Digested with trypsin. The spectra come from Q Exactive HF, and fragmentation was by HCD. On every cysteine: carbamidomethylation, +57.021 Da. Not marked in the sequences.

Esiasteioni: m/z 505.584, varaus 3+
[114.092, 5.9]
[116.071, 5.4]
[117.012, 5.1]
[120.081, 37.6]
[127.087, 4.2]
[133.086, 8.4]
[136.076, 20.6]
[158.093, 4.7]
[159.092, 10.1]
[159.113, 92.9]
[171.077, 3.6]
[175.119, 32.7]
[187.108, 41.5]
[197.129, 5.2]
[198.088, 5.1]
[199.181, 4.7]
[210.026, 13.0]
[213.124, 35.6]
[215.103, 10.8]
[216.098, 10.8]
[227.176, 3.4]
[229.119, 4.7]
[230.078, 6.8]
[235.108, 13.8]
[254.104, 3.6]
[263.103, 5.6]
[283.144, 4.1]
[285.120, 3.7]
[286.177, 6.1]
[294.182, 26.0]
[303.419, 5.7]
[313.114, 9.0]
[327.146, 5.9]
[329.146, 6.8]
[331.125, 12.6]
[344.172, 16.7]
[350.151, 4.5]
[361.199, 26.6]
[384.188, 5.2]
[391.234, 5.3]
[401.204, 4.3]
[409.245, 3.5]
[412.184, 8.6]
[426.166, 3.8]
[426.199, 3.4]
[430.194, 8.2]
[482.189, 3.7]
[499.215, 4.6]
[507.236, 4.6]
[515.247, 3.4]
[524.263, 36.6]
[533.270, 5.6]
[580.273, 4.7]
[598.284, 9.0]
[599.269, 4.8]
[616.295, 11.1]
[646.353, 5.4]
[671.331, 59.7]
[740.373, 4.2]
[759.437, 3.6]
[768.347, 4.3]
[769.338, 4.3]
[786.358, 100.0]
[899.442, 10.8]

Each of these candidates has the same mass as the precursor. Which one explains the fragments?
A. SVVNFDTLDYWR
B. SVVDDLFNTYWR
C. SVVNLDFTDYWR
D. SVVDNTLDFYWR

D, that is, SVVDNTLDFYWR. Compare the matched b and y ions: 5 for A, 6 for B, 5 for C and 11 for D.

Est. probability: 0.99
Assignments:
y1: 175.119
y2: 361.199
y3: 524.263
y4: 671.331
y5: 786.358
y6: 899.442
b2: 187.108
b3: 286.177
b4: 401.204
b5: 515.247
b6: 616.295
y1-NH3: 158.093
y2-NH3: 344.172
y3-NH3: 507.236
y5-H2O: 768.347
y5-NH3: 769.338
b6-H2O: 598.284
b6-NH3: 599.269
a2: 159.113
internal NT-H2O: 198.088
internal VD: 215.103
internal NT: 216.098
internal LD: 229.119
internal DN: 230.078
internal DF-CO: 235.108
internal DF: 263.103
internal DNT-H2O: 313.114
internal VDN: 329.146
internal DNT: 331.125
internal YW: 350.151
internal DFY: 426.166
internal VDNT: 430.194
immonium F: 120.081
immonium Y: 136.076
immonium W: 159.092